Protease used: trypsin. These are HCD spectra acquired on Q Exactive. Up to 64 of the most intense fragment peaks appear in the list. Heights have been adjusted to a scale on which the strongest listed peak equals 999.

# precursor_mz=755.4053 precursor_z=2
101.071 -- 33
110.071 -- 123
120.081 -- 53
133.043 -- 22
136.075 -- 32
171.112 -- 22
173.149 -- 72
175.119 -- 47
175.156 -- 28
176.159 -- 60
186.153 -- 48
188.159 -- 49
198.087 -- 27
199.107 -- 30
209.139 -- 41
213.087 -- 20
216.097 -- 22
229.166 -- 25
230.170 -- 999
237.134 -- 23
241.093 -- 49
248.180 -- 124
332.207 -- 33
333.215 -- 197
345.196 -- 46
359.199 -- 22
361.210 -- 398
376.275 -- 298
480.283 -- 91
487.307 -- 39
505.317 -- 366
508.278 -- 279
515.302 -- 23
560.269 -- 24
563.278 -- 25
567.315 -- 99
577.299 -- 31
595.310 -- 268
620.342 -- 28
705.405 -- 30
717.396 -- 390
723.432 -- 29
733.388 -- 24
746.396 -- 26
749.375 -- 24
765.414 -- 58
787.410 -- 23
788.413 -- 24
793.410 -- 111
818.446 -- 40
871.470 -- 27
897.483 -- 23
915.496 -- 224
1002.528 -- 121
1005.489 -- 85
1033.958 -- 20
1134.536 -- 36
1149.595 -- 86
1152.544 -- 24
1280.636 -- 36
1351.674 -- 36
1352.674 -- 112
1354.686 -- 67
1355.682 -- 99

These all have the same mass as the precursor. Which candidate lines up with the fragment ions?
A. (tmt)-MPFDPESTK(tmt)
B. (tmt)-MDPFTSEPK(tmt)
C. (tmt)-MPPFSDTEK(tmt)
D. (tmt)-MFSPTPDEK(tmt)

D fits best. Ion types: b and y; matched: 4 for A, 4 for B, 6 for C and 15 for D.

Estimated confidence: 99%
Fragment assignments:
ion	m/z
imm. F	120.081
PT-CO internal	171.112
PT internal	199.107
PD internal	213.087
tag ion	230.170
a1	333.215
y4(2+)	359.199
b1	361.210
y1	376.275
a2	480.283
y2-H2O	487.307
y2	505.317
b2	508.278
a3	567.315
b3-H2O	577.299
b3	595.310
y3	620.342
y4	717.396
precursor-H2O(2+)	746.396
a5	765.414
b5	793.410
y5	818.446
y6-H2O	897.483
y6	915.496
y7	1002.528
b7	1005.489
b8	1134.536
y8	1149.595